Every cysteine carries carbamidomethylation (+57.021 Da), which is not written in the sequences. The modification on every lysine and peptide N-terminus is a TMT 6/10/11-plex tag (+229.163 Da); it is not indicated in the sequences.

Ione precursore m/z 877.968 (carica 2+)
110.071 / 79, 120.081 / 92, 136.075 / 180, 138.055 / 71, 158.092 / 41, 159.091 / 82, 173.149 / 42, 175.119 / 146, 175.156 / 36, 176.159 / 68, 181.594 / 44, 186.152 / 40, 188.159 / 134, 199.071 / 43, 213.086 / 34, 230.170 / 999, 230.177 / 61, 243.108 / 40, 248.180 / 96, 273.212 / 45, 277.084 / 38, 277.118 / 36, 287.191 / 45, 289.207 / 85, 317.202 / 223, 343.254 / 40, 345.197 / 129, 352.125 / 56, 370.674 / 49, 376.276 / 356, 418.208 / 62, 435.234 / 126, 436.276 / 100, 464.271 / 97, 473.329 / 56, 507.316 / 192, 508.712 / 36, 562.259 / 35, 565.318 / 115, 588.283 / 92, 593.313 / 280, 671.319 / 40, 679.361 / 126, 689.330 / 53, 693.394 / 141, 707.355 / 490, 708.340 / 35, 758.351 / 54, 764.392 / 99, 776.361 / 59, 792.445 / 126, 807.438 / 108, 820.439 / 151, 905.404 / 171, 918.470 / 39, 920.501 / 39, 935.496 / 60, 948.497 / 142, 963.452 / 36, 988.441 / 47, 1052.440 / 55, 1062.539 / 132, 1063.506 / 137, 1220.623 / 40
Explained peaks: 120.081 [immonium F]; 159.091 [immonium W]; 230.170 [tag ion]; 243.108 [internal QN]; 277.118 [internal FE]; 289.207 [a1+]; 317.202 [b1+]; 376.276 [y1+]; 436.276 [a2+]; 464.271 [b2+]; 507.316 [y2+]; 565.318 [a3+]; 593.313 [b3+]; 679.361 [a4+]; 693.394 [y3+]; 707.355 [b4+]; 792.445 [a5+]; 807.438 [y4+]; 820.439 [b5+]; 918.470 [y5-NH3+]; 920.501 [a6+]; 935.496 [y5+]; 948.497 [b6+]; 1062.539 [b7+]
Peptide: SFENIQNWMK
Certainty: 0.99
Mods: only the fixed ones | Monoisotopic mass: 1753.9227 Da | Intensity explained: 61% | Cleavages seen: 9 of 9 | Organism: Sus scrofa

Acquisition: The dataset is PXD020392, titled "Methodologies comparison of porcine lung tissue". The specimen is from Sus scrofa domesticus. Conditions of this sample: material: lung tissue; tmt mix: control and hydrogen sulfide inhalation lung samples; fraction: fraction 4. Proteins were proteolysed with trypsin. The fragmentation method was HCD, and the measurements were made on Orbitrap Fusion Lumos.